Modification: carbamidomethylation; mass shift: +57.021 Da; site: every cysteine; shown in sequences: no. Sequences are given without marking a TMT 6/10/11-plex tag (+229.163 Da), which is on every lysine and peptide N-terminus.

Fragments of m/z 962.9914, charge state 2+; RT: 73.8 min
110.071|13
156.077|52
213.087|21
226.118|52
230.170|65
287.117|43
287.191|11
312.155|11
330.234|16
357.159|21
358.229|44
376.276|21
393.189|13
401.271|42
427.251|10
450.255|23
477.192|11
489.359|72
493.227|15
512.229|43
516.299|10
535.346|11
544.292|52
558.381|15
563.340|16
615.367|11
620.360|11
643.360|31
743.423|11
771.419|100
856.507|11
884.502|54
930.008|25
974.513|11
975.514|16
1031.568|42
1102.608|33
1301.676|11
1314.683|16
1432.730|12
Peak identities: 156.077 y1+ +H, 287.117 y2+ +M, 512.229 y4+ +PQ, 287.191 b1+ +G, 544.292 b4+ +GAE, 643.360 b5+ +V, 771.419 b6+ +Q, 884.502 b7+ +I, 1031.568 b8+ +F, 1102.608 b9+ +A, 1314.683 b11+ +PD, 516.299 a4+, 615.367 a5+, 743.423 a6+, 856.507 a7+, 213.087 internal PD, 226.118 internal PQ, 312.155 internal PDV, 357.159 internal PQM, 110.071 imm(H), 230.170 intact tag
Interpretation: GGAEVQIFAPDVPQMH
Est. probability: 98%
Modified residues: only the fixed ones
Share of listed intensity explained: 64%
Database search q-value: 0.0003
Cleavage: one end was not made by the enzyme

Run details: The study covers Homo sapiens and Mus musculus. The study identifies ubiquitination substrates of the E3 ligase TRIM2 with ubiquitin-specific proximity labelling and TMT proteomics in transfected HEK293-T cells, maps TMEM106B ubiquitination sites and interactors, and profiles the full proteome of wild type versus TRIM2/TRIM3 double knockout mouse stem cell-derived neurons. Recorded for this sample: method: TMT isobaric labelling, high pH reversed-phase fractionation, nanoLC-MS/MS DDA; fraction: fraction 10. Enzyme used for proteolysis: trypsin. Peptide fragmentation: HCD.